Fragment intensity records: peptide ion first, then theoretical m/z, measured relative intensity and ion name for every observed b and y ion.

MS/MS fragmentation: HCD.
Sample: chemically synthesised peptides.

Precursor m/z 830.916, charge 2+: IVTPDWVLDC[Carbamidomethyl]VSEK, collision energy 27
1547.7410,2 "y13"
1448.6726,22 "y12"
1347.6249,62 "y11"
1250.5721,8 "y10"
1135.5452,14 "y9"
949.4659,19 "y8"
850.3975,29 "y7"
811.4349,3 "b7"
737.3134,16 "y6"
724.8400,100 "y12++"
712.3665,5 "b6"
674.3161,94 "y11++"
622.2865,9 "y5"
568.2762,2 "y9++"
526.2871,1 "b5"
462.2558,1 "y4"
363.1874,9 "y3"
314.2074,30 "b3"
276.1554,2 "y2"
213.1598,50 "b2"
147.1128,6 "y1"

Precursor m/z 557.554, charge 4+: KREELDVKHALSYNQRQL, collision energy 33
1021.5425,4 "y8"
998.5629,8 "b8"
908.4584,35 "y7"
870.4680,10 "b7"
842.4443,11 "b14++"
821.4265,26 "y6"
786.4181,12 "y13++"
785.4229,23 "b13++"
771.3995,49 "b6"
728.9046,7 "y12++"
703.8912,80 "b12++"
700.3713,19 "y17+++"
699.3714,24 "b17+++"
679.3704,4 "y11++"
660.3751,53 "b11++"
658.3631,100 "y5"
656.6852,16 "b16+++"
648.3376,4 "y16+++"
615.3229,5 "y10++"
603.8331,60 "b10++"
568.3146,14 "b9++"
562.3091,23 "y14+++"
561.9653,17 "b14+++"
544.3202,71 "y4"
543.2885,11 "b4"
524.6145,5 "y13+++"
523.9510,15 "b13+++"
499.7851,5 "b8++"
486.2722,7 "y12+++"
469.5965,41 "b12+++"
454.7329,3 "y7++"
440.5858,69 "b11+++"
435.7376,6 "b7++"
416.2616,43 "y3"
411.2169,9 "y6++"
402.8912,26 "b10+++"
386.2034,18 "b6++"
379.2121,5 "b9+++"
329.6852,9 "y5++"
328.6899,10 "b5++"
285.2033,3 "b2"
272.6637,3 "y4++"
272.1479,3 "b4++"
260.1605,3 "y2"
132.1019,37 "y1"

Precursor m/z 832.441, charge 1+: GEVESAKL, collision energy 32
646.3770,33 "y6"
573.2515,41 "b6"
547.3086,33 "y5"
502.2144,20 "b5"
418.2660,57 "y4"
415.1823,31 "b4"
331.2340,45 "y3"
286.1397,63 "b3"
260.1969,100 "y2"
187.0713,47 "b2"

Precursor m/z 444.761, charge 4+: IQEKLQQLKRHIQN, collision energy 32
908.5425,6 "y7"
795.4584,13 "y6"
767.9443,6 "y12++"
703.4230,35 "y11++"
701.9175,26 "b11++"
667.3634,13 "y5"
639.3755,58 "y10++"
582.8334,26 "y9++"
554.9848,13 "y13+++"
518.8041,13 "y8++"
512.2986,10 "y12+++"
499.2875,39 "b4"
469.2844,16 "y11+++"
468.2808,58 "b11+++"
454.7749,6 "y7++"
398.2328,3 "y6++"
374.2034,3 "y3"
261.1194,29 "y2"
242.1499,48 "b2"
133.0608,100 "y1"

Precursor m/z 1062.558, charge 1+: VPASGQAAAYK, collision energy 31
963.4894,23 "y10"
916.4523,52 "b10"
866.4366,43 "y9"
795.3995,43 "y8"
753.3890,100 "b9"
708.3675,46 "y7"
682.3519,97 "b8"
611.3148,64 "b7"
540.2776,38 "b6"
523.2875,42 "y5"
452.2504,42 "y4"
381.2133,17 "y3"
355.1976,13 "b4"
268.1656,25 "b3"
197.1284,11 "b2"

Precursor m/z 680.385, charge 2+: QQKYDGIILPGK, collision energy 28
1103.6459,8 "y10"
1059.5834,8 "b9"
975.5510,9 "y9"
946.4993,3 "b8"
833.4152,2 "b7"
812.4876,6 "y8"
697.4607,5 "y7"
616.3559,1 "y11++"
607.3324,2 "b11++"
552.3266,4 "y10++"
548.2827,1 "b4"
527.3552,4 "y5"
473.7533,1 "b8++"
414.2711,15 "y4"
385.2194,1 "b3"
301.1870,100 "y3"
257.1244,5 "b2"
204.1343,6 "y2"
147.1128,6 "y1"

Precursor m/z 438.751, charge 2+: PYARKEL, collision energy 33
779.4410,100 "y6"
745.3992,4 "b6"
616.3777,58 "y5"
545.3406,4 "y4"
488.2616,2 "b4"
390.2242,5 "y6++"
389.2395,3 "y3"
373.2032,10 "b6++"
308.6819,2 "b5++"
261.1234,5 "b2"
132.1019,4 "y1"

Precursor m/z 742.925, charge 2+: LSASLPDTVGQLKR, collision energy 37
1371.7590,1 "y13"
1284.7271,3 "y12"
1213.6899,7 "y11"
1126.6578,6 "y10"
1013.5738,100 "y9"
916.5211,9 "y8"
801.4941,29 "y7"
700.4464,6 "y6"
601.3780,13 "y5"
563.8326,2 "y10++"
544.3566,1 "y4"
507.2906,12 "y9++"
472.2766,1 "b5"
458.7642,1 "y8++"
416.2980,2 "y3"
401.2507,1 "y7++"
359.1925,9 "b4"
303.2139,2 "y2"
272.1605,3 "b3"
201.1234,18 "b2"
175.1190,20 "y1"

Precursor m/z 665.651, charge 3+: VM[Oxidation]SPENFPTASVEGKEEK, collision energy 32
1564.7489,2 "y14"
1435.7063,4 "y13"
1321.6635,10 "y12"
1174.5950,100 "y11"
1077.5422,29 "y10"
976.4946,28 "y9"
948.4382,6 "y17++"
905.4575,40 "y8"
874.9205,58 "y16++"
831.4045,61 "y15++"
821.3498,20 "b7"
818.4254,14 "y7"
782.8781,8 "y14++"
719.3570,33 "y6"
718.3568,12 "y13++"
674.2814,20 "b6"
661.3353,10 "y12++"
590.3144,30 "y5"
587.8011,41 "y11++"
560.2385,4 "b5"
539.2748,4 "y10++"
533.2930,2 "y4"
488.7509,2 "y9++"
453.2324,6 "y8++"
409.7163,2 "y7++"
405.1980,8 "y3"
360.1821,2 "y6++"
334.1431,27 "b3"
276.1554,11 "y2"
267.1501,7 "y4++"
247.1111,53 "b2"
147.1128,14 "y1"

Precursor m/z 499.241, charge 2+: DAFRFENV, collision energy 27
880.3948,100 "b7"
811.4097,72 "y6"
766.3519,91 "b6"
664.3413,20 "y5"
637.3093,13 "b5"
490.2408,24 "b4"
440.7010,8 "b7++"
383.6796,6 "b6++"
334.1397,2 "b3"
232.1292,31 "y2"
187.0713,43 "b2"
118.0863,26 "y1"

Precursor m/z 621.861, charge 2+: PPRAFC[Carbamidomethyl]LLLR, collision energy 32
1068.6023,40 "b9"
1048.6084,4 "y8"
955.5182,38 "b8"
892.5073,53 "y7"
842.4341,27 "b7"
821.4702,13 "y6"
729.3501,2 "b6"
674.4018,6 "y5"
573.3342,62 "y9++"
569.3195,4 "b5"
534.8048,8 "b9++"
524.8079,72 "y8++"
514.3712,4 "y4"
478.2628,22 "b8++"
421.7207,26 "b7++"
401.2871,3 "y3"
365.1787,8 "b6++"
351.2139,14 "b3"
288.2030,7 "y2"
195.1128,5 "b2"
175.1190,100 "y1"